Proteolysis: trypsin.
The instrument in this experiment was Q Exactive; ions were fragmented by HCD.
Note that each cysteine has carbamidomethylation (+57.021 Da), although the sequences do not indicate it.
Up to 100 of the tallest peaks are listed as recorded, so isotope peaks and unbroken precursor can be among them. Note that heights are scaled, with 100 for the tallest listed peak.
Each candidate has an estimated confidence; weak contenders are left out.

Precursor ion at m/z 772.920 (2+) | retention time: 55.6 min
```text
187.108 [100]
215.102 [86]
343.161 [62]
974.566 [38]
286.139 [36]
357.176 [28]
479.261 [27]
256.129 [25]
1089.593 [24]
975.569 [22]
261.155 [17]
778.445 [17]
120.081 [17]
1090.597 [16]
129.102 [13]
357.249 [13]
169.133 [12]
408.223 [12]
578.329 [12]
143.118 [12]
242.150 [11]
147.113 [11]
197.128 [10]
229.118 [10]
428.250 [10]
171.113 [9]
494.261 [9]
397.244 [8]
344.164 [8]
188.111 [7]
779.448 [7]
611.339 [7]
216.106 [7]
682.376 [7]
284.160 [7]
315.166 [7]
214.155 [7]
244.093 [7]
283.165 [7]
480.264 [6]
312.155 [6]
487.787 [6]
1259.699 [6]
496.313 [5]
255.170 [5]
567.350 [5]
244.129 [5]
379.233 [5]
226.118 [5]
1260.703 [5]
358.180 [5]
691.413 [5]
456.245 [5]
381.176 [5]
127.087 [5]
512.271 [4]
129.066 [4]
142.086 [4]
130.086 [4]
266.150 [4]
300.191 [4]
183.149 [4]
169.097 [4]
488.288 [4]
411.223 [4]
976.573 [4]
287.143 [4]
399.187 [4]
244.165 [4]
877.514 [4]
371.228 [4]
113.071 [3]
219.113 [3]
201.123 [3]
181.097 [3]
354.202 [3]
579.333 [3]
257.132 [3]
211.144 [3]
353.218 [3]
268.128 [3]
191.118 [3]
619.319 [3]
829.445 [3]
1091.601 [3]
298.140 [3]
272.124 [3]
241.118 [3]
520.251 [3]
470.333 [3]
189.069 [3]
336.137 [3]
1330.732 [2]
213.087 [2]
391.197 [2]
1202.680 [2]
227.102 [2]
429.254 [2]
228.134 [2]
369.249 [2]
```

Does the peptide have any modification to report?
None.

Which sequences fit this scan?
* DVAGIDPVSLVAFNK - confident

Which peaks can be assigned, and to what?
187.11 is a2 | 215.10 is b2 | 343.16 is b4 | 974.57 is y9 | 286.14 is b3 | 357.18 is int. AGID | 479.26 is y4 | 1089.59 is y10 | 975.57 is y9 isotope | 261.16 is y2 | 778.45 is y7 | 120.08 is F immonium | 1090.60 is y10 isotope | 129.10 is y1-H2O | 169.13 is int. PV-CO | 408.22 is y3 | 578.33 is y5 | 143.12 is int. VA-CO | 242.15 is int. AGI | 147.11 is y1 | 197.13 is int. PV | 229.12 is int. ID | 428.25 is a5 | 171.11 is int. VA | 397.24 is int. PVSL | 344.16 is b4 isotope | 188.11 is a2 isotope | 779.45 is y7 isotope | 216.11 is b2 isotope | 284.16 is int. PVS | 315.17 is a4 | 480.26 is y4 isotope | 312.16 is int. DPV | 487.79 is y9 2+ | 1259.70 is y12 | 496.31 is int. PVSLV | 567.35 is int. PVSLVA | 244.13 is y2-NH3 | 1260.70 is y12 isotope | 358.18 is int. AGID isotope | 691.41 is y6 | 456.25 is b5 | 129.07 is int. AG | 130.09 is y1-NH3 | 266.15 is int. PVS-H2O | 300.19 is int. VSL | 488.29 is y9 2+ isotope | 976.57 is y9 2nd isotope | 287.14 is b3 isotope | 399.19 is int. DPVS | 877.51 is y8 | 371.23 is int. SLVA | 219.11 is int. AF | 201.12 is int. SL | 579.33 is y5 isotope | 268.13 is b3-H2O | 191.12 is int. AF-CO | 1091.60 is y10 2nd isotope | 1330.73 is y13 | 213.09 is int. DP | 391.20 is y3-NH3 | 1202.68 is y11 | 429.25 is a5 isotope | 228.13 is int. VAG

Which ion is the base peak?
m/z 187.108 = a2; the first 2 residues (DV), charge 1+, minus CO.

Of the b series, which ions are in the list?
b2, b3, b4 and b5.

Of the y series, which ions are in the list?
y1, y2, y3, y4, y5, y6, y7, y8, y9, y10, y11, y12 and y13.

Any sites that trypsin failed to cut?
Zero missed sites.